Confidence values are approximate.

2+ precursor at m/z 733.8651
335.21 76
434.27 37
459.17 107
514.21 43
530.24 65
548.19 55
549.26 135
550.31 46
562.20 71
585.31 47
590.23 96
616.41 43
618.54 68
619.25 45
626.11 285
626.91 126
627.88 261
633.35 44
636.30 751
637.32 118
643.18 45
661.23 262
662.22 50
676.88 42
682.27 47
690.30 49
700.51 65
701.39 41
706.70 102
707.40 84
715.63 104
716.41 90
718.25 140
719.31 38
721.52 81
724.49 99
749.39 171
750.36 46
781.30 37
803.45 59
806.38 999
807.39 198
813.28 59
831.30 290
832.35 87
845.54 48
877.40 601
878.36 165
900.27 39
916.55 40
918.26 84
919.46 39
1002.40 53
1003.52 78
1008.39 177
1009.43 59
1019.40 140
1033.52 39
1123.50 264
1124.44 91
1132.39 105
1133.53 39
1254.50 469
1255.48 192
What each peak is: y3 +TSK = 335.21 | y4 +V = 434.27 | y5 +D = 549.26 | y6 +S = 636.30 | y7 +I = 749.39 | y8 +G = 806.38 | y9 +A = 877.40 | y10 +M = 1008.39 | y11 +D = 1123.50 | y12 +M = 1254.50 | y12^2+ = 627.88 | b4 = 459.17 | b5 +M = 590.23 | b6 +A = 661.23 | b7 +G = 718.25 | b8 +I = 831.30 | b9 +S = 918.26 | b10 +D = 1033.52 | b11 +V = 1132.39 | y6-17 = 619.25 | b6-18 = 643.18 | b8-18 = 813.28 | a6 = 633.35 | a7 = 690.30 | a8 = 803.45 | y5 isotope = 550.31 | y6 isotope = 637.32 | b6 isotope = 662.22 | b7 isotope = 719.31 | y7 isotope = 750.36 | y8 isotope = 807.39 | b8 isotope = 832.35 | y9 isotope = 878.36 | b9 isotope = 919.46 | y10 isotope = 1009.43 | y11 isotope = 1124.44 | b11 isotope = 1133.53 | y12 isotope = 1255.48
Sequence: IVMDMAGISDVTSK
Match confidence: near certain, 99%
Formula: C61H107N15O22S2; Theoretical neutral mass: 1465.7157 Da; Error: -0.0 ppm; Explained intensity: 77%; Measured neutral mass: 1465.716 Da; Order not shown by the fragments: I1-V2, T12-K14

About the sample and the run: Digestion was done with trypsin. The peptide ions were fragmented by CID; the mass spectrometer was LTQ Orbitrap Velos. The fragment scans are low resolution (about ±0.5 m/z).